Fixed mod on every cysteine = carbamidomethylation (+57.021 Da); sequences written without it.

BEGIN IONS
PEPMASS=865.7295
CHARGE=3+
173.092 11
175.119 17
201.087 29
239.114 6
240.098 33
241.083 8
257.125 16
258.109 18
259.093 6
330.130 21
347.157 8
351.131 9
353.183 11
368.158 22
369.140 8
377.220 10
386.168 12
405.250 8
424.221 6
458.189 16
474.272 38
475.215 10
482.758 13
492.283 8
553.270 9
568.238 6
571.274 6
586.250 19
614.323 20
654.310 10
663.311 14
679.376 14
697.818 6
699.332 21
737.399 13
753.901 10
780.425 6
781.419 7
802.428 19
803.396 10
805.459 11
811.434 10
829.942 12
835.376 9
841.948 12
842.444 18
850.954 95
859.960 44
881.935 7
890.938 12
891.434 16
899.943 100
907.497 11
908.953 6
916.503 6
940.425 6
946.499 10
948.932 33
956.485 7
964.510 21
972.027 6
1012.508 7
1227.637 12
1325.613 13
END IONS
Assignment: AEEQQLPPPLS(+79.97)PPS(+79.97)PSTPNHRR
Estimated confidence: 95%
Molecular formula: C105H169N33O40P2
Calculated monoisotopic mass: 2594.1680 Da
Share of listed intensity explained: 54%
Measured neutral mass: 2594.167 Da
Order not shown by the fragments: A1-E2, P7-S11, P12-S14, P15-S16, P18-R21
Fragment assignments: y1 175.119; y5 679.376; y6 780.425; y8 964.510; y8 2+ 482.758; y11 1325.613; y11 2+ 663.311; y16 2+ 948.932; b2 201.087; b3 330.130; b4 458.189; b5 586.250; b6 699.332; y8-H2O 946.499; y11-H3PO4 1227.637; y11-H3PO4 2+ 614.323; y11-H2O 2+ 654.310; y12-H3PO4 2+ 697.818; y16-H3PO4 2+ 899.943; y16-NH3 2+ 940.425; y17-H3PO4 2+ 956.485; b5-H2O 568.238; a2 173.092; EQ-H2O internal 240.098; EE-H2O internal 241.083; QQ internal 257.125; EQ internal 258.109; EE internal 259.093; EQQ-H2O internal 368.158; EQQ internal 386.168; LPPP internal 405.250

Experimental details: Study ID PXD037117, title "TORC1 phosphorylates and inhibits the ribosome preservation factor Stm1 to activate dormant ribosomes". Organisms in this study: Saccharomyces cerevisiae and Homo sapiens. Sample details: extract: phosphopeptides (Fe(III)-IMAC enrichment). Instrument used: Orbitrap Fusion Lumos.